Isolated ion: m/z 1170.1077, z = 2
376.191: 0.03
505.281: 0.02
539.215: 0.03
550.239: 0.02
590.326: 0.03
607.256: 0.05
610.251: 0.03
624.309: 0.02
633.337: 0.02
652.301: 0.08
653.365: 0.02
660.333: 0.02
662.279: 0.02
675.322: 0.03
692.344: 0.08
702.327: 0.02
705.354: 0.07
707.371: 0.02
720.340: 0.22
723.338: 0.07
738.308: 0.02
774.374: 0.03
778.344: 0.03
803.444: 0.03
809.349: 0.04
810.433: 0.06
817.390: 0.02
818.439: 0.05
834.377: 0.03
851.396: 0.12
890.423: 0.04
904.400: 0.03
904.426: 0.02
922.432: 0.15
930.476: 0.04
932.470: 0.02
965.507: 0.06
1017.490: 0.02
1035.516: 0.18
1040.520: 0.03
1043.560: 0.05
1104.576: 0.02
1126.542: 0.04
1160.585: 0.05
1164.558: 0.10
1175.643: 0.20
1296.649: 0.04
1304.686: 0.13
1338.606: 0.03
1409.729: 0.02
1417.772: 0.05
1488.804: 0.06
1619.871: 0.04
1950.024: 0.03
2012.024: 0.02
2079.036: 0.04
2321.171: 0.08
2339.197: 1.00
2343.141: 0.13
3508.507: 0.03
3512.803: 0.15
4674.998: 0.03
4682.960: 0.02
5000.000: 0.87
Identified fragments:
505.28  y4
550.24  b4
607.26  b5
633.34  y5
692.34  a6
702.33  b6-H2O
720.34  b6
803.44  y7
810.43  y14++
817.39  b7
930.48  b8
1043.56  b9
1126.54  y9
1296.65  y11
1409.73  y12
1619.87  y14
1950.02  y17
2079.04  b18
2339.20  precursor
Potential peptides:
1. LFEC[Carbamidomethyl]GLPILGIC[Carbamidomethyl]YGLQMLNK (near certain)
Modifications: carbamidomethylation on C4 and carbamidomethylation on C12; Formula: C106H171N25O28S3; Calculated mass: 2338.1888 Da; Precursor mass error: +5.2 ppm; Backbone bonds with an ion: 12 of 19; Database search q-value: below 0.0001; Observed mass: 2338.201 Da; Residues the ladder does not order: L1-E3, G10-I11, C12-Y13, G14-L15, M17-L18, N19-K20

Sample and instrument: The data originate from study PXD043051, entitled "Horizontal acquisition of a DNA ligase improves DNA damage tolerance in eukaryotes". The sample originates from Adineta vaga. Recorded for this sample: material: whole animal soluble protein extract. Protein cleavage by trypsin. Instrument | timsTOF Pro.